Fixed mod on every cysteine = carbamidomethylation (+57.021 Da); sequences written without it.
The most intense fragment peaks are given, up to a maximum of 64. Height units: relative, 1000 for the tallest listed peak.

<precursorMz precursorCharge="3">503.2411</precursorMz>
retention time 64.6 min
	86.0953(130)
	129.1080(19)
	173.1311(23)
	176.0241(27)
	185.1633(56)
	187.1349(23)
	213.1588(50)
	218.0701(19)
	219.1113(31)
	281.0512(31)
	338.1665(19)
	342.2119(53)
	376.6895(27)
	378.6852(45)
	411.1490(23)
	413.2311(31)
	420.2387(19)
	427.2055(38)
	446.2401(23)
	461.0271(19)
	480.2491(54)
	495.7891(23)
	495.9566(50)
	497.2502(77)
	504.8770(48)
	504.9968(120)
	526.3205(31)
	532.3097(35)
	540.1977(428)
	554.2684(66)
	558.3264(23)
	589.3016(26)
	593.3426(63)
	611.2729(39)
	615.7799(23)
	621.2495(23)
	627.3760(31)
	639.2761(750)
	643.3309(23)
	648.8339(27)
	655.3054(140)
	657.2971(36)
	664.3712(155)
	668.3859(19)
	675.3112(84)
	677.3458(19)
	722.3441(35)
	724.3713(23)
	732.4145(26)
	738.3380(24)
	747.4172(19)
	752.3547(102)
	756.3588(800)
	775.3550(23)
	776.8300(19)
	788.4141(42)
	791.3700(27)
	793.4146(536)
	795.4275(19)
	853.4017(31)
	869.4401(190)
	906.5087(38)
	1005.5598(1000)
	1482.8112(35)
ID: HGTDEVLTTFEMK 0.50; alternatively HGTDEVITTFEMK 0.50
Precursor neutral mass: 1506.701 Da
Peak identities, assuming the first: imm L/I (86.0953), int VL-CO (185.1633), int VL (213.1588), b7²⁺ (376.6895), y6²⁺ (378.6852), b8²⁺ (427.2055), b5 (540.1977), y4 (554.2684), a6 (611.2729), b11²⁺ (615.7799), b6 (639.2761), y5 (655.3054), y6-H2O (738.3380), b7 (752.3547), y6 (756.3588), b8 (853.4017), y7 (869.4401)

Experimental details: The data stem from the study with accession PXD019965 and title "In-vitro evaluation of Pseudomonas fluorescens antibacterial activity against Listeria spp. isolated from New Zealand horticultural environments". Sampled organism(s): Pseudomonas fluorescens. Pseudomonas fluorescens isolates from an apple packhouse that inhibit Listeria on solid media were profiled by whole-cell lysate proteomics to compare secretion system proteins, especially the type VI secretion system, among strains. Four strains were analysed. Experimental condition: material: cells; medium: BHI broth; time: 24 h growth; extract: whole-cell lysate, tryptic digest. The protease used was trypsin. The experiment used TripleTOF 6600 as its mass spectrometer.